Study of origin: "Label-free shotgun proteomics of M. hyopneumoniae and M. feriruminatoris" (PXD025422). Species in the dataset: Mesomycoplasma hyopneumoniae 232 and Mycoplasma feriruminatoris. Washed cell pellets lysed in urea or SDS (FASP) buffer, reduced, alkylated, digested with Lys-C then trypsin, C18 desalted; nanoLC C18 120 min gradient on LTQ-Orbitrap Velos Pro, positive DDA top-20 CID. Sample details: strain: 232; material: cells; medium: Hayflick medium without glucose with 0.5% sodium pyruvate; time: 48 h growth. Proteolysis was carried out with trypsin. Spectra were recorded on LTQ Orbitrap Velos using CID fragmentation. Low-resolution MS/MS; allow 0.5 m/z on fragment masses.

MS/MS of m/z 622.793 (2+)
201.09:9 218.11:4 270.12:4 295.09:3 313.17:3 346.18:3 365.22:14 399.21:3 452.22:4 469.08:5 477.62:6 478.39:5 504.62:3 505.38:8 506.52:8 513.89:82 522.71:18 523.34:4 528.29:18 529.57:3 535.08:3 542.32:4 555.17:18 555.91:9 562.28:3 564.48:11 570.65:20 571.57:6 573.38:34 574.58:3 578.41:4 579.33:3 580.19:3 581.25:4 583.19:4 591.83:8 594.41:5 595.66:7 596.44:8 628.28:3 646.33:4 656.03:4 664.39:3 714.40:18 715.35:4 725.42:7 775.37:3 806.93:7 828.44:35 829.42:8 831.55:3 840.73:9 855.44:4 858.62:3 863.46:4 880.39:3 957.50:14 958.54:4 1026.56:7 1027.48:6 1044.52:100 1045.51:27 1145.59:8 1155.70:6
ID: VTSENDAYFAK
Estimated probability: 0.99
Modified residues: none
Elemental formula: C55H81N13O20
Calculated mass: 1243.5721 Da
Matched intensity: 66%
Bond coverage: 9 of 10
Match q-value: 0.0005
Measured neutral mass: 1243.571 Da
Residues the ladder does not order: A10-K11
Interpreted peaks:
201.09 9 b2
218.11 4 y2
270.12 4 b3-18
295.09 3 n/a
313.17 3 n/a
346.18 3 n/a
365.22 14 y3
399.21 3 b4-18
452.22 4 n/a
469.08 5 n/a
477.62 6 n/a
478.39 5 n/a
504.62 3 n/a
505.38 8 n/a
506.52 8 n/a
513.89 82 y9-18^2
522.71 18 y9^2
523.34 4 n/a
528.29 18 y4
529.57 3 n/a
535.08 3 n/a
542.32 4 n/a
555.17 18 n/a
555.91 9 n/a
562.28 3 n/a
564.48 11 y10-18^2
570.65 20 n/a
571.57 6 n/a
573.38 34 y10^2
574.58 3 n/a
578.41 4 n/a
579.33 3 n/a
580.19 3 n/a
581.25 4 n/a
583.19 4 n/a
591.83 8 n/a
594.41 5 n/a
595.66 7 n/a
596.44 8 n/a
628.28 3 b6-18
646.33 4 b6
656.03 4 n/a
664.39 3 n/a
714.40 18 y6
715.35 4 y6 isotope
725.42 7 n/a
775.37 3 n/a
806.93 7 n/a
828.44 35 y7
829.42 8 y7 isotope
831.55 3 n/a
840.73 9 n/a
855.44 4 n/a
858.62 3 n/a
863.46 4 b8-17
880.39 3 b8
957.50 14 y8
958.54 4 y8 isotope
1026.56 7 y9-18
1027.48 6 n/a
1044.52 100 y9
1045.51 27 y9 isotope
1145.59 8 y10
1155.70 6 n/a